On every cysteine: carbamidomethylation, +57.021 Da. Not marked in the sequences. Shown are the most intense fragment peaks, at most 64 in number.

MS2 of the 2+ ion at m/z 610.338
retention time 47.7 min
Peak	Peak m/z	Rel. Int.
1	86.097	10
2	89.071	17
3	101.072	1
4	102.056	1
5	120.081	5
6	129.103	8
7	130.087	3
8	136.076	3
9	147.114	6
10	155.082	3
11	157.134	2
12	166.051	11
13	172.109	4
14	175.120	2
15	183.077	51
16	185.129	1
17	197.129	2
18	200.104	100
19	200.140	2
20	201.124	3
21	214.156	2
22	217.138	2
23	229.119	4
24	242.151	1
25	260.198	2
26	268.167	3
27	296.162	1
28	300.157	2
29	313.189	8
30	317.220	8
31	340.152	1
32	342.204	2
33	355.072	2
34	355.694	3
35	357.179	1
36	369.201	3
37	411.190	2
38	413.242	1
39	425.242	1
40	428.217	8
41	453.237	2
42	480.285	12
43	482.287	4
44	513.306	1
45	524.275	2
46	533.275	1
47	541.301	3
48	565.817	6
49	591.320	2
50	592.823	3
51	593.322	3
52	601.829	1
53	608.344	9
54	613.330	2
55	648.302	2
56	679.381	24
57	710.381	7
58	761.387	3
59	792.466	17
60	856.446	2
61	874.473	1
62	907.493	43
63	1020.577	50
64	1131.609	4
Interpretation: AQIDLAQYGIK [0.99]
Chemical formula: C55H90N14O17; Theoretical neutral mass: 1218.6608 Da; Precursor neutral mass: 1218.661 Da
Peak annotations: y1 (147.114), y2 (260.198), y3 (317.220), y4 (480.285), y5 (608.344), y6 (679.381), y7 (792.466), y8 (907.493), y9 (1020.577), b2 (200.104), b3 (313.189), b4 (428.217), b5 (541.301), y1-H2O (129.103), y1-NH3 (130.087), y5-NH3 (591.320), y10-NH3 (1131.609), y10-H2O²⁺ (565.817), b2-NH3 (183.077), b3-NH3 (296.162), b4-NH3 (411.190), b5-NH3 (524.275), a2 (172.109), a5 (513.306), prec-NH3²⁺ (601.829), int LA-CO (157.134), int LA (185.129), int ID-CO (201.124), int QI-CO (214.156), int ID (229.119), int QI (242.151), int DLA (300.157), int IDL (342.204), int QID (357.179), int IDLA (413.242), immonium L/I (86.097), immonium Q (101.072), immonium Y (136.076)
Probable second peptide in the scan: AKVDALEEFNPMLGHR (3+), giving y1 (175.120), b2 (200.140), y3 (369.201), y4 (482.287), y5 (613.330), y6 (710.381), b8 (856.446)

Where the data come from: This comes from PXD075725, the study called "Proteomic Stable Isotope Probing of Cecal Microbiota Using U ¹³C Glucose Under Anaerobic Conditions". Sample details: organism: mouse cecal microbiota; treatment: 100% U-13C glucose labelling; medium: deoxygenated M9 medium with 0.3 g/L sodium thioglycolate; setting: anaerobic incubation. The digestion used trypsin. Peptides were fragmented with HCD and the spectra were recorded on Orbitrap Fusion Lumos.